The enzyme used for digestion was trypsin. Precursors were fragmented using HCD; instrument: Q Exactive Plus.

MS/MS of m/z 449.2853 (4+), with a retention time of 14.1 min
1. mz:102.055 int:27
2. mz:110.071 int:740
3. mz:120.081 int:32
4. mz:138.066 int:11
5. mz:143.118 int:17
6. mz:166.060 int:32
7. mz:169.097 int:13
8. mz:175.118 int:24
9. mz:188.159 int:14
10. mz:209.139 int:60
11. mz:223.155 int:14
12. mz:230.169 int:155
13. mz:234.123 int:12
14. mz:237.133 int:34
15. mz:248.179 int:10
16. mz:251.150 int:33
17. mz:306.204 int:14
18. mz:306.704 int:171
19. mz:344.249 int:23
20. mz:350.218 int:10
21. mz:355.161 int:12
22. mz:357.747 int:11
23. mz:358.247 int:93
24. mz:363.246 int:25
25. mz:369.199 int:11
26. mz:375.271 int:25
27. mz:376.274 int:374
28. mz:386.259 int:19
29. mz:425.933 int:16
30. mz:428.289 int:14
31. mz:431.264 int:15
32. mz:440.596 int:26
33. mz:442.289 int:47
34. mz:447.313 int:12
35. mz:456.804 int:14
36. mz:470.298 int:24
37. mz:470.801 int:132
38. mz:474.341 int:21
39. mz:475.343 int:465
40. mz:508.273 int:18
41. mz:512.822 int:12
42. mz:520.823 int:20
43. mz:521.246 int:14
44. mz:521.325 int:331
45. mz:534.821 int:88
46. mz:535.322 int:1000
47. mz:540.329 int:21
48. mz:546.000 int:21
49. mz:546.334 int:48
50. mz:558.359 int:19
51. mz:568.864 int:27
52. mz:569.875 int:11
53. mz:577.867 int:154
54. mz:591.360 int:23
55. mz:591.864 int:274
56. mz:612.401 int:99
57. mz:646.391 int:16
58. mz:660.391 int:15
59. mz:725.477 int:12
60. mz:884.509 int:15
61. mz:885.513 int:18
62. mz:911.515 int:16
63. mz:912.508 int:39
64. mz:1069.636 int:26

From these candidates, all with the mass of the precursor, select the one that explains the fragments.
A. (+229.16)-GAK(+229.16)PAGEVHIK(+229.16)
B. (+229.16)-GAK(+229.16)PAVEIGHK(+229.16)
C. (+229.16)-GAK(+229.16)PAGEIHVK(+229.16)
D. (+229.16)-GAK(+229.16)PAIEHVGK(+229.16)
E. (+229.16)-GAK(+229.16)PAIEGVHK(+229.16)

Answer: C
Matches (b and y ions) = 9 for A, 4 for B, 13 for C, 4 for D and 7 for E.

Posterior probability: 99%
Labelled peaks: y1 +K(+229.16) 376.27, y2 +V 475.34, y3 +H 612.40, y3++ 306.70, y4++ +I 363.25, b3++ +(+229.16)-GAK(+229.16) 358.25, b5++ +PA 442.29, b6++ +G 470.80, b7 +E 1069.64, b7++ 535.32, b8++ +I 591.86, b9++ +H 660.39, b9+++ 440.60, internal-PA 169.10, internal-HV-CO 209.14, internal-IH-CO 223.16, internal-HV 237.13, internal-IH 251.15, internal-IHV 350.22, internal-PAGE 355.16, Imm-E 102.06, Imm-H 110.07, tag ion 230.17